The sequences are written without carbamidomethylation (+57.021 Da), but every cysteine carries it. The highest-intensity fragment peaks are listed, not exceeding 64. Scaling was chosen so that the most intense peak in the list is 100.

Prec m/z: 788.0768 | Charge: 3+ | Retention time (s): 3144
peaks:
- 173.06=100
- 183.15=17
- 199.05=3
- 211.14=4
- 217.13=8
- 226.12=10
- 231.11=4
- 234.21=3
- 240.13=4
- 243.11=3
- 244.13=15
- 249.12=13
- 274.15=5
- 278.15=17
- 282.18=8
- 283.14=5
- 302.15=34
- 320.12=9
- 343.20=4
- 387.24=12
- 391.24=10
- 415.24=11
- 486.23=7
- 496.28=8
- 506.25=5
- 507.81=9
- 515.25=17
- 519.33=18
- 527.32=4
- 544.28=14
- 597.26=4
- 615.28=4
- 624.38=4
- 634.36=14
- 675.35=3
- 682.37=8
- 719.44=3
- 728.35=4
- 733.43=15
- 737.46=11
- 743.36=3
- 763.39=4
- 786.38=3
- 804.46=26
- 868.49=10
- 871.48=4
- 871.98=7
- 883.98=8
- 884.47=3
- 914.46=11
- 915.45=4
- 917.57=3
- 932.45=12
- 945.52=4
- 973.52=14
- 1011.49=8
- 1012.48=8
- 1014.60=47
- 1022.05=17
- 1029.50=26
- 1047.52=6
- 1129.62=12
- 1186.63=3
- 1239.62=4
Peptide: (+43.01)-EFPGFLENQKDPLAVDKIMK
Conf.: 99%
PTMs: carbamylation on the N-terminus | Molecular formula: C107H168N26O32S | Calculated mass: 2361.2039 Da | Explained intensity: 64% | Observed mass: 2361.209 Da | Residues whose order the peaks leave open: G4-F5, L6-K10, P12-L13, M19-K20
Fragment assignments: 278.15 y2+ +MK; 391.24 y3+ +I; 519.33 y4+ +K; 634.36 y5+ +D; 733.43 y6+ +V; 804.46 y7+ +A; 1014.60 y9+ +PL; 507.81 y9++; 1129.62 y10+ +D; 871.48 y15++; 973.52 y17++ +GF; 1022.05 y18++ +P; 173.06 b1+ +(+43.01)-E; 320.12 b2+ +F; 183.15 int(PL-CO); 211.14 int(PL); 243.11 int(NQ); 244.13 int(KD); 282.18 int(PLA); 302.15 int(FPG); 343.20 int(VDK); 415.24 int(PGFL); 486.23 int(NQKD); 496.28 int(PLAVD); 544.28 int(PGFLE); 871.98 y15++ isotope

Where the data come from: The analysed material came from Homo sapiens. Conditions of this sample: material: lung tissue; clinical group: lung squamous cell carcinoma tumor; method: label-free LC-MS/MS, Q Exactive, basic reversed-phase fractionation; fraction: bRPLC fraction 03. The enzyme used for digestion was trypsin. Ions fragmented via HCD.